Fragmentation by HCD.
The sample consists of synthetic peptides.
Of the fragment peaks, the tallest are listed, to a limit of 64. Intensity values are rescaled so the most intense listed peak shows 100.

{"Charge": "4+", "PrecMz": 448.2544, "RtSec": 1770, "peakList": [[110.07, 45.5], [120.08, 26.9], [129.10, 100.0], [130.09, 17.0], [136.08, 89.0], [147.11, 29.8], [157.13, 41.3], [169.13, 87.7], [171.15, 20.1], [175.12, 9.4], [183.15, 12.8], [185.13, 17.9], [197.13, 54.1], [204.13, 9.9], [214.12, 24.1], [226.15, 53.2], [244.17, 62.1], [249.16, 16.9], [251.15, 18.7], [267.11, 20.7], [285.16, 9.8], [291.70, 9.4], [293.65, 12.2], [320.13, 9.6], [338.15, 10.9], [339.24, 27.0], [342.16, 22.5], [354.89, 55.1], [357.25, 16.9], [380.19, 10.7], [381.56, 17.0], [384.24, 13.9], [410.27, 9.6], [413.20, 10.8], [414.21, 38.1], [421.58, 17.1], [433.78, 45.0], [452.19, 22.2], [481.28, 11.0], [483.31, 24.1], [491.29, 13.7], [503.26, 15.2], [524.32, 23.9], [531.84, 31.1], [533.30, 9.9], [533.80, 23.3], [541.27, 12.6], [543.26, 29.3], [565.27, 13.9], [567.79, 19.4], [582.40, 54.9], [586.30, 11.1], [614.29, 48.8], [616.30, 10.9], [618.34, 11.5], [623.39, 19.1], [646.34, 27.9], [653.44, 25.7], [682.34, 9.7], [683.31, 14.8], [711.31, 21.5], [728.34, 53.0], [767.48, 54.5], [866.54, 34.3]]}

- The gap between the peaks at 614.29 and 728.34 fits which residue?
  The spacing comes out at 114.05. That corresponds to asparagine (N), residue mass 114.04.

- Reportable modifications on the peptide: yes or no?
  No, there is none to report.

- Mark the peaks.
  147.11 (y1 +K), 244.17 (y2 +P), 357.25 (y3 +L), 582.40 (y5 +PK), 291.70 (y5 2+), 653.44 (y6 +A), 767.48 (y7 +N), 384.24 (y7 2+), 866.54 (y8 +V), 433.78 (y8 2+), 483.31 (y9 2+ +V), 531.84 (y10 2+ +P), 354.89 (y10 3+), 414.21 (b3 +YLH), 543.26 (b4 +E), 614.29 (b5 +A), 728.34 (b6 +N), 413.20 (b7 2+ +P), 129.10 (y1-H2O), 130.09 (y1-NH3), 226.15 (y2-H2O), 339.24 (y3-H2O), 711.31 (b6-NH3), 503.26 (b9-H2O 2+), 249.16 (a2), 586.30 (a5), 169.13 (int(PV-CO)), 197.13 (int(PV)), 214.12 (int(VN)), 251.15 (int(LH)), 267.11 (int(HE)), 285.16 (int(VNA)), 320.13 (int(HEA-H2O)), 338.15 (int(HEA)), 380.19 (int(LHE)), 410.27 (int(APKL)), 452.19 (int(HEAN)), 481.28 (int(PVVNA)), 110.07 (Imm-H), 136.08 (Imm-Y)

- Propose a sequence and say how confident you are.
  YLHEANPVVNAPKLPK 99%

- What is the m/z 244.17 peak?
  That peak, m/z 244.17, is y2: the last 2 residues (PK), charge 1+.

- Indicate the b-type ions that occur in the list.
  b3, b4, b5, b6 and b7.

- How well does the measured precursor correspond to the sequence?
  The theoretical m/z is 448.2544, which gives an error of -0.1 ppm.

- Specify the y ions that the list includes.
  y1, y2, y3, y5, y6, y7, y8, y9 and y10.